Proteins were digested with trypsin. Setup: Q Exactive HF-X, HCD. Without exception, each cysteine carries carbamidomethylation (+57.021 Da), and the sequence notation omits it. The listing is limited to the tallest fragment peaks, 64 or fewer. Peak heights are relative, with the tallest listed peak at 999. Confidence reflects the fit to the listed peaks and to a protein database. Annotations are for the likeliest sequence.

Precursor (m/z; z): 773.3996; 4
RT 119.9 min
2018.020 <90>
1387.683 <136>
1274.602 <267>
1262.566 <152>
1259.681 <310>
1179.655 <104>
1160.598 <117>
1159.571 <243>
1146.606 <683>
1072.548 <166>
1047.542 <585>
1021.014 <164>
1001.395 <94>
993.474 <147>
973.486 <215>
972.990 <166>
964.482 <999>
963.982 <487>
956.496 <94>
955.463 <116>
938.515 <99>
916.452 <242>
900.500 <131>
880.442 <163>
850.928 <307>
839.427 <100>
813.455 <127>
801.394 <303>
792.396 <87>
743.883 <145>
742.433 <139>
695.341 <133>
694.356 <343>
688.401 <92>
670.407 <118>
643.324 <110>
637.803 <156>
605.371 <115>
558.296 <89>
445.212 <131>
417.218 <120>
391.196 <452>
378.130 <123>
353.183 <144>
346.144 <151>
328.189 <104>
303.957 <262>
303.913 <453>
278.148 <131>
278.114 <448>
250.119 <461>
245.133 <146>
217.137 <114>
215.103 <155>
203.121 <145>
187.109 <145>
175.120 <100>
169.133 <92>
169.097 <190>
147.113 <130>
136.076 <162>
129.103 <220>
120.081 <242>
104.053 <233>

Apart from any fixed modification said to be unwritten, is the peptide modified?
The answer is no.

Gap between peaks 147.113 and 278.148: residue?
A gap of 131.035 fits methionine (M), residue mass 131.040.

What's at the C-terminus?
K (lysine).

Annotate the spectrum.
147.113 [y1 +K]; 278.148 [y2 +M]; 605.371 [y5 +LTL]; 742.433 [y6 +H]; 813.455 [y7 +A]; 900.500 [y8 +S]; 1072.548 [y10 +GD]; 1159.571 [y11 +S]; 1274.602 [y12 +D]; 637.803 [y12 2+]; 1387.683 [y13 +L]; 694.356 [y13 2+]; 743.883 [y14 2+ +V]; 801.394 [y15 2+ +D]; 850.928 [y16 2+ +V]; 916.452 [y17 2+ +M]; 972.990 [y18 2+ +I]; 670.407 [b6]; 1047.542 [b9 +FDD]; 1146.606 [b10 +V]; 1259.681 [b11 +I]; 129.103 [y1-H2O]; 792.396 [y15-H2O 2+]; 963.982 [y18-H2O 2+]; 964.482 [y18-NH3 2+]; 187.109 [int DV-CO]; 215.103 [int DV]; 217.137 [int IM-CO]; 245.133 [int IM]; 328.189 [int DVI]; 346.144 [int MVD]; 378.130 [int FDD]; 445.212 [int MVDV]; 104.053 [immonium M]; 120.081 [immonium F]; 973.486 [y18 2+ isotope]

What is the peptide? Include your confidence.
KVLETVFDDVIMVDVLDSGDSAHLTLMK
Confidence: confident